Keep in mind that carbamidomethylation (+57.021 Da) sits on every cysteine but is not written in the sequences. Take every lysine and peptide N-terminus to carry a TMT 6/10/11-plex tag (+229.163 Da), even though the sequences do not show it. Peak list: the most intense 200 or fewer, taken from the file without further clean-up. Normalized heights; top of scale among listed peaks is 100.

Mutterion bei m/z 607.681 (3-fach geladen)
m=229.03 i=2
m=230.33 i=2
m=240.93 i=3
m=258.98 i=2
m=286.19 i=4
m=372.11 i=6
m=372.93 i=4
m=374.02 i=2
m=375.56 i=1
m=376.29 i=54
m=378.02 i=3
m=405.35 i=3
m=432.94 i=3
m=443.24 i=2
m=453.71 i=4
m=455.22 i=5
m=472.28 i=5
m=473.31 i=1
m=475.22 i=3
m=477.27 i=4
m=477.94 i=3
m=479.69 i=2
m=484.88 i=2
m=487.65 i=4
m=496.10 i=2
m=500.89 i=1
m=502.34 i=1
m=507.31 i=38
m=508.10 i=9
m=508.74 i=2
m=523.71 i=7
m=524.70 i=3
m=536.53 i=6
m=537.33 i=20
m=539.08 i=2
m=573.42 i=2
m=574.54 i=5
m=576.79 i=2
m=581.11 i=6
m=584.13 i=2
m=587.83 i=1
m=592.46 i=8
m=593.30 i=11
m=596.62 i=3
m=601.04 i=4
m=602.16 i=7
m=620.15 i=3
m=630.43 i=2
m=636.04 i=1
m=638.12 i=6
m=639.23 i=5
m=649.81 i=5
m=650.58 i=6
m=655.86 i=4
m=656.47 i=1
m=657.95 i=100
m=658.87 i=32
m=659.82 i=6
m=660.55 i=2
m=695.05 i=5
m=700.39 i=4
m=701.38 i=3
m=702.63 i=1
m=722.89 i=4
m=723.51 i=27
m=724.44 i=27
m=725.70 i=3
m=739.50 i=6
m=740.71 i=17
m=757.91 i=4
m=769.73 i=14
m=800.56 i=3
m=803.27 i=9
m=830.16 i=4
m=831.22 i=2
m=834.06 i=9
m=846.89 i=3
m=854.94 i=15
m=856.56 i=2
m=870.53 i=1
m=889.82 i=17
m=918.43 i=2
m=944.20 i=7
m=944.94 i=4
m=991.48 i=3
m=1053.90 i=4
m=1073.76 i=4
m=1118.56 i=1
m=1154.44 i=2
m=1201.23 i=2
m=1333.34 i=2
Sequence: ELMVQLEELMK
Confidence: 98%
Lower-ranked matches: none in contention
PTMs: only the fixed ones; Monoisotopic mass: 1820.0193 Da; Backbone bonds with an ion: 3 of 10; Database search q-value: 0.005; Species: Homo sapiens
Peak labels: 376.29 y1 | 507.31 y2 | 657.95 b9 2+ | 723.51 b10 2+ | 991.48 y6

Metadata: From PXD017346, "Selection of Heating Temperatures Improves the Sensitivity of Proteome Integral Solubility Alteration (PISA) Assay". Sample origin: Homo sapiens. Sample details: material: cell line lysate. Proteins were subjected to digestion with trypsin. Instrument = Orbitrap Fusion; fragmentation = CID. Fragment tolerance: 0.5 m/z.